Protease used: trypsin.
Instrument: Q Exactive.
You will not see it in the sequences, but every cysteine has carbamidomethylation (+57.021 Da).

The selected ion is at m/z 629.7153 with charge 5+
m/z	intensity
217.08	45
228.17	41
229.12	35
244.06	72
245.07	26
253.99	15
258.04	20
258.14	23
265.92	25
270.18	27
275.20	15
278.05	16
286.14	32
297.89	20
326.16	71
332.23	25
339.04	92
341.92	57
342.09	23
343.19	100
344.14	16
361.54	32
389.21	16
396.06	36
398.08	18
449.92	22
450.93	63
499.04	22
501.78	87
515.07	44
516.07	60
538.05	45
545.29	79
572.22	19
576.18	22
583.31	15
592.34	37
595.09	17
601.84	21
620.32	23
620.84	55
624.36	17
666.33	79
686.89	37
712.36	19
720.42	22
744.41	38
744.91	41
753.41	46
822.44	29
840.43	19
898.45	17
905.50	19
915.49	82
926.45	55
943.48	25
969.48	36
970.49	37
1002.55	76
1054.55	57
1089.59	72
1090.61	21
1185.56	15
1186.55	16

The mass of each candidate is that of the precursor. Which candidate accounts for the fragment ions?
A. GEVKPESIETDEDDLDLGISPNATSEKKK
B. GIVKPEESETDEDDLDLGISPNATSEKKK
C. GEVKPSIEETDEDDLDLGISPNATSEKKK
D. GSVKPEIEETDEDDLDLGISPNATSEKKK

B; GIVKPEESETDEDDLDLGISPNATSEKKK.

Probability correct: 99%
Fragment ions: 275.20 -> y2 | 720.42 -> y6 | 905.50 -> y8 | 1002.55 -> y9 | 501.78 -> y9++ | 1089.59 -> y10 | 545.29 -> y10++ | 601.84 -> y11++ | 686.89 -> y13++ | 744.41 -> y14++ | 270.18 -> b3 | 624.36 -> b6 | 753.41 -> b7 | 840.43 -> b8 | 969.48 -> b9 | 1185.56 -> b11 | 822.44 -> b8-H2O | 258.14 -> GIS internal | 286.14 -> DLG internal | 344.14 -> DDL internal | 572.22 -> PEESE internal | 744.91 -> y14++ 13C